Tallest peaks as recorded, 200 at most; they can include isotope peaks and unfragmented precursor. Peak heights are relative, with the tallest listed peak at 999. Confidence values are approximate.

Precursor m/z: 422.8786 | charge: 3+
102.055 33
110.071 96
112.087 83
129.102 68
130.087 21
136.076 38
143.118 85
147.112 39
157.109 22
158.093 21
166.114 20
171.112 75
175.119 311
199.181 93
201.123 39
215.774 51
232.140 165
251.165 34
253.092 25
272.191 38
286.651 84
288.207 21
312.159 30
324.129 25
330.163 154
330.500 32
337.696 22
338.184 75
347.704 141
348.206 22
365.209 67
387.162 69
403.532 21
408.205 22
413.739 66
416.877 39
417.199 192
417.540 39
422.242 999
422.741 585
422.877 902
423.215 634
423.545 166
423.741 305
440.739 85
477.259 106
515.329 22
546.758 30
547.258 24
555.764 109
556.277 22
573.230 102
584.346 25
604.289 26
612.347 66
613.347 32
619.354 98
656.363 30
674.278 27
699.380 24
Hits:
#1 RDDGETVYRR (0.99)
Elemental formula: C51H83N19O19
Calculated monoisotopic mass: 1265.6113 Da
Intensity explained: 44%
Bond coverage: 6 of 9
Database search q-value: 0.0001
Protein: Metal uptake regulation protein (FRAAL0074, Q0RUI3)
Protein positions: 60-69
Protein's organism: Frankia alni
Neutral mass: 1265.614 Da
Labelled peaks:
m/z 102.06: imm. E
m/z 112.09: imm. R-NH3
m/z 136.08: imm. Y
m/z 157.11: y1-H2O+
m/z 158.09: y1-NH3+
m/z 166.11: y2++
m/z 175.12: y1+
m/z 201.12: internal TV
m/z 347.70: y5++
m/z 348.21: y5++ 13C
m/z 387.16: b3+
m/z 416.88: p-H2O+++
m/z 417.20: p-NH3+++
m/z 422.88: p+++
m/z 423.22: p+++ 13C
m/z 440.74: y7++
m/z 477.26: y3-NH3+
m/z 546.76: b9++
m/z 547.26: b9++ 13C
m/z 555.76: y9++
m/z 573.23: b5+
m/z 674.28: b6+

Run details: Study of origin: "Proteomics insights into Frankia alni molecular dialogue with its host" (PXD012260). Sample organism: Frankia alni ACN14a. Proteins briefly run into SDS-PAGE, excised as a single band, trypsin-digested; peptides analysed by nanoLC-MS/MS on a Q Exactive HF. The protease used was trypsin.